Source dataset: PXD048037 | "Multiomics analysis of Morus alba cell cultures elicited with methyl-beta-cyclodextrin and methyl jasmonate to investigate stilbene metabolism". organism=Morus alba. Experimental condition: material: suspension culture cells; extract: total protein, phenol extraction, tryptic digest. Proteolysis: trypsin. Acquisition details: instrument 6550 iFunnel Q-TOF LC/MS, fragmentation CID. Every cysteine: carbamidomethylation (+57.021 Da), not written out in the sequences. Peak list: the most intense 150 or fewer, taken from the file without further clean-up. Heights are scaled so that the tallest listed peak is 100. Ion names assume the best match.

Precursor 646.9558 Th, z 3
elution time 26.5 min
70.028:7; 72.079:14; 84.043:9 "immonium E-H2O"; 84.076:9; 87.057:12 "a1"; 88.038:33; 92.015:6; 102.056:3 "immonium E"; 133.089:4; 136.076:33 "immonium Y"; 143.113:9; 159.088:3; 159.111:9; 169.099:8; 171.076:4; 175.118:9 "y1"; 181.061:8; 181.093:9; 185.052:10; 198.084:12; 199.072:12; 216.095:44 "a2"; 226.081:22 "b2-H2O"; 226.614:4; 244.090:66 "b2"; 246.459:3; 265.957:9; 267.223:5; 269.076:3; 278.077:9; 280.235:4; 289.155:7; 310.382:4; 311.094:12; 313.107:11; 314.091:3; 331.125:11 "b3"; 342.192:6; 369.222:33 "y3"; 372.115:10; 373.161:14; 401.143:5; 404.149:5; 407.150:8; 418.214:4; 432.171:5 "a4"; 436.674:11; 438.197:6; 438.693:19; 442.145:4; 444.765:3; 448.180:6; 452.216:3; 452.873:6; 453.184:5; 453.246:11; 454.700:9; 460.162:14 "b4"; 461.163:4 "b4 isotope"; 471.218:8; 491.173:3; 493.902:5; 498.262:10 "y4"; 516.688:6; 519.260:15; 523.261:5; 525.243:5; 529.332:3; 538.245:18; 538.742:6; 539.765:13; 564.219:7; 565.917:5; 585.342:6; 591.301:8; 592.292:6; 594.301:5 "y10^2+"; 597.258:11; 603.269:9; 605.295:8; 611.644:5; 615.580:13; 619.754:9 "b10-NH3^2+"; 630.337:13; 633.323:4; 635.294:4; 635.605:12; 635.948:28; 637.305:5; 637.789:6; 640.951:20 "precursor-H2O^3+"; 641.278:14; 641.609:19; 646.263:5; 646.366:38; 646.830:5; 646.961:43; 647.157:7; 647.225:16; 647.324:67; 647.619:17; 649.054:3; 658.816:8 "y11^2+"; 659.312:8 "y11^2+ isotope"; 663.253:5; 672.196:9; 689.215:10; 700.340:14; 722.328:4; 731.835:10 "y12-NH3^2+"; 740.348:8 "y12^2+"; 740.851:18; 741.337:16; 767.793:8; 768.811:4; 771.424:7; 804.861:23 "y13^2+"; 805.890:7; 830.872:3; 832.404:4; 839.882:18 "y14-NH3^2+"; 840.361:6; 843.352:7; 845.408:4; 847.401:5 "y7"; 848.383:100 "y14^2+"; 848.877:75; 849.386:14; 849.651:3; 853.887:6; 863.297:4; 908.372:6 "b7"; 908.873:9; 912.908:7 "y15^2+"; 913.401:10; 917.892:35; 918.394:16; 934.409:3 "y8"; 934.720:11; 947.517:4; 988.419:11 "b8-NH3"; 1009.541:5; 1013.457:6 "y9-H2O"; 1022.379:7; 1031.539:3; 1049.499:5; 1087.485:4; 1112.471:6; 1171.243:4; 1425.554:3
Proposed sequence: NESEYERPSYGEEPPR [0.99]
PTMs: none
Elemental formula: C82H119N23O32
Theoretical neutral mass: 1937.8391 Da
Matched intensity: 30%
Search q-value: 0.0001